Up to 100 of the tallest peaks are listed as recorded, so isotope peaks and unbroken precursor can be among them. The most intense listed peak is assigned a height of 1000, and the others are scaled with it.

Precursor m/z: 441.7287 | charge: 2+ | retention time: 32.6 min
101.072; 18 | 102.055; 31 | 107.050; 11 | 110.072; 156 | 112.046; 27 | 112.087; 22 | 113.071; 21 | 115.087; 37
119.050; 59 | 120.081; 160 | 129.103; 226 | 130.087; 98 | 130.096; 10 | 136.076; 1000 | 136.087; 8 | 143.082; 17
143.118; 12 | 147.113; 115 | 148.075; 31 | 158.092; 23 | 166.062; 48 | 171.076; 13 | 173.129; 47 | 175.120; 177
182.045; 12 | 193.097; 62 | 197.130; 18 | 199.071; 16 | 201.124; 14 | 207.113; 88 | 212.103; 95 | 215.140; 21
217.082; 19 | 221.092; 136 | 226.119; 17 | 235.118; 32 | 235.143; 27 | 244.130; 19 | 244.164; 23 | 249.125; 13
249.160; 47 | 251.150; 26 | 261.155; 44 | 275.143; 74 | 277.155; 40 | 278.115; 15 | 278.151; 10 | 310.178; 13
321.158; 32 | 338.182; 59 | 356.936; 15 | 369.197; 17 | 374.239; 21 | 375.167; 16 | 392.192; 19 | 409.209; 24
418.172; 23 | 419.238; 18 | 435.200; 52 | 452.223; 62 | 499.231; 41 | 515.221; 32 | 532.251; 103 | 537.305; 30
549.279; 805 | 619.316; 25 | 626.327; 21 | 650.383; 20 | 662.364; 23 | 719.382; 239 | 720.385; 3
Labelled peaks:
112.087 → Imm-R-NH3
136.076 → Imm-Y
158.092 → y1-NH3
175.120 → y1
193.097 → a2
212.103 → internal PN
221.092 → b2
275.143 → y4 2+
278.115 → internal NY
321.158 → y2-NH3
338.182 → y2
375.167 → internal PNY
435.200 → y3-NH3
452.223 → y3
532.251 → y4-NH3
549.279 → y4
662.364 → y5
719.382 → y6
720.385 → y6 M+1
Matches:
  YGIPNYR (confidence 0.99)
Molecular formula: C41H59N11O11 | Error: +3.7 ppm | Explained intensity: 61% | Bonds covered: 6 of 6 | Source protein: Glutamate synthase (NADPH) small subunit (TPE_2308, S5ZQ60) | Order not shown by the fragments: none

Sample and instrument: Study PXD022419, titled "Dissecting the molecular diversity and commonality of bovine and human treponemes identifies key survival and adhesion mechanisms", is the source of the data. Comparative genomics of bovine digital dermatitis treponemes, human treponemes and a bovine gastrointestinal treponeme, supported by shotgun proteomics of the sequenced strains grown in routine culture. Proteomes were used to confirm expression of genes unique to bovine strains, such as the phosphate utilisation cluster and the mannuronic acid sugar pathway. Sample details: organism: Treponema pedis; material: cell pellet. The protease here was trypsin. What were the spectra measured on? Q Exactive.